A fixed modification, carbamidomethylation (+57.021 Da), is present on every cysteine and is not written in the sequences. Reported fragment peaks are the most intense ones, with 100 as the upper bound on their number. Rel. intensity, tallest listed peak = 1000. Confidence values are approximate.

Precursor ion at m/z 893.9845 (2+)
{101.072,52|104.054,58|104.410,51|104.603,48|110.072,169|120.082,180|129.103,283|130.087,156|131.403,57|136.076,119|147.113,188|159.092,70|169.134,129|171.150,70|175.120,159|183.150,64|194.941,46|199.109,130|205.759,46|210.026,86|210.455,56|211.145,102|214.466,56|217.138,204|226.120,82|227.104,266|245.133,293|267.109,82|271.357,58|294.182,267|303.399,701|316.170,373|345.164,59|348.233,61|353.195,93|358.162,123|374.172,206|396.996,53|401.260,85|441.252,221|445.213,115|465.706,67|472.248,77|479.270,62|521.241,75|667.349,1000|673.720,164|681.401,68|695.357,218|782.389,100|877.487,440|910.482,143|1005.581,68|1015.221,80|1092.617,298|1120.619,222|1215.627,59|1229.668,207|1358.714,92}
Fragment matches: y(1) +K 147.11, y(2) +F 294.18, y(3) +F 441.25, y(5) +PE 667.35, y(7) +PI 877.49, y(8) +K 1005.58, y(9) +S 1092.62, y(10) +H 1229.67, y(11) +E 1358.71, b(2) +LM 245.13, b(3) +A 316.17, b(6) +LEH 695.36, b(7) +S 782.39, b(8) +K 910.48, b(10) +PI 1120.62, y(1)-H2O 129.10, y(1)-NH3 130.09, a(2) 217.14, PI-CO internal 183.15, PE-CO internal 199.11, PI internal 211.15, PE internal 227.10, EH internal 267.11, HSK internal 353.20, PEF internal 374.17, MALE internal 445.21, PEFF internal 521.24, imm M 104.05, imm H 110.07, imm F 120.08
Candidate peptides:
* LMALEHSKPIPEFFK 99%
Modified residues: none
Monoisotopic mass: 1785.9488 Da
Intensity explained: 69%
Protein's organism: Drosophila melanogaster

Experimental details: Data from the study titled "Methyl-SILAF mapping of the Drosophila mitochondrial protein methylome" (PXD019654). Taxon: Drosophila melanogaster. Enzymatic digestion was performed using trypsin. The experiment used HCD for fragmentation.